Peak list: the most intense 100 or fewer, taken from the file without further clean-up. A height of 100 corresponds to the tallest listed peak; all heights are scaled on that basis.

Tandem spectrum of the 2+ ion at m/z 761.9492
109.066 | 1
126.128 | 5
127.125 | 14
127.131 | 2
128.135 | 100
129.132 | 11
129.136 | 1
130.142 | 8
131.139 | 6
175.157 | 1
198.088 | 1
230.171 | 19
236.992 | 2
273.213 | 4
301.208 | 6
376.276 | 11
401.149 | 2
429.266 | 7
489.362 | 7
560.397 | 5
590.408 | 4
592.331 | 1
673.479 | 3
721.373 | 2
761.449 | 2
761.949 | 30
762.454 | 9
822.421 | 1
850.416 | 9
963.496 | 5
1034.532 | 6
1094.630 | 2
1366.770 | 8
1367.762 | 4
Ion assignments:
- y1 +K(tmt), 376.276
- y2 +L, 489.362
- y3 +A, 560.397
- y4 +I, 673.479
- y7 +YEE, 1094.630
- b1 +(tmt)-A, 301.208
- b2 +Q, 429.266
- b3 +Y, 592.331
- b4 +E, 721.373
- b5 +E, 850.416
- b6 +I, 963.496
- b7 +A, 1034.532
- a1, 273.213
- a5, 822.421
- precursor^2, 761.949
- whole tag, 230.171
- tag reporter, 126.128
- tag reporter, 127.125
- tag reporter, 127.131
- tag reporter, 128.135
- tag reporter, 129.132
- tag reporter, 129.136
- tag reporter, 130.142
- tag reporter, 131.139
- precursor^2 iso1, 762.454
Call: (tmt)-AQYEEIALK(tmt) - almost certain
Mods: a TMT 6/10/11-plex tag on the N-terminus and a TMT 6/10/11-plex tag on K9
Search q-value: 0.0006
Observed mass: 1521.884 Da
Order not shown by the fragments: none

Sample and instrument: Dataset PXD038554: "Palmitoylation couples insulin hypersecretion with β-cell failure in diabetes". The sample under study is from Mus musculus. The study asks how the depalmitoylation enzyme APT1 (Lypla1) shapes insulin secretion and β-cell failure in diabetes. Palmitoylated proteins were enriched by acyl-resin assisted capture from pancreatic islets of APT1 global knockout mice and profiled by TMT-labelled proteomics to find APT1 substrates, leading to Scamp1. The sample: material: pancreatic islets; extract: acyl-RAC palmitoylated protein enrichment. The digest was prepared with trypsin. Analysis was carried out on Q Exactive HF.